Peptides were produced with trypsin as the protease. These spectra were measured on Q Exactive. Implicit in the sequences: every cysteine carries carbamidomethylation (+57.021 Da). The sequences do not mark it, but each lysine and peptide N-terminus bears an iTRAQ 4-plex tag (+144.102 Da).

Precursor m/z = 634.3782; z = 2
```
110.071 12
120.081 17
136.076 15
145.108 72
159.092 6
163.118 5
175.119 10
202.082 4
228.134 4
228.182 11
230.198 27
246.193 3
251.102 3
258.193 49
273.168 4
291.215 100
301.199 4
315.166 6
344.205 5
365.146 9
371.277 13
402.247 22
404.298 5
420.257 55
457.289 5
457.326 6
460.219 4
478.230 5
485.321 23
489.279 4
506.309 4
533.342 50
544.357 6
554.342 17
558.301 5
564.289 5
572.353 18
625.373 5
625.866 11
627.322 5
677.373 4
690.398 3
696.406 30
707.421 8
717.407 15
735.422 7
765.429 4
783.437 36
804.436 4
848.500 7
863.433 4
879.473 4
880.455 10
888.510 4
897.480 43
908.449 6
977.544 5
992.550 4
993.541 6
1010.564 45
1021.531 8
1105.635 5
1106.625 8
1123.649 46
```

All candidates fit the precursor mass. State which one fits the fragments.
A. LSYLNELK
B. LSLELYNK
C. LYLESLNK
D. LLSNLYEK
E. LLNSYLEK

Choice E, LLNSYLEK.

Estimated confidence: 0.99
Assigned peaks:
- Y immonium, 136.076
- whole tag, 145.108
- int NS, 202.082
- int LN, 228.134
- a1, 230.198
- int SY, 251.102
- b1, 258.193
- y1, 291.215
- int LNS, 315.166
- int NSY, 365.146
- b2, 371.277
- y2-H2O, 402.247
- y2, 420.257
- a3, 457.326
- int LNSY, 478.230
- b3, 485.321
- y3, 533.342
- a4, 544.357
- b4-H2O, 554.342
- b4, 572.353
- p-H2O++, 625.373
- p-NH3++, 625.866
- y4, 696.406
- a5, 707.421
- b5-H2O, 717.407
- b5, 735.422
- y5-H2O, 765.429
- y5, 783.437
- b6, 848.500
- y6-H2O, 879.473
- y6-NH3, 880.455
- y6, 897.480
- b7, 977.544
- y7-H2O, 992.550
- y7-NH3, 993.541
- y7, 1010.564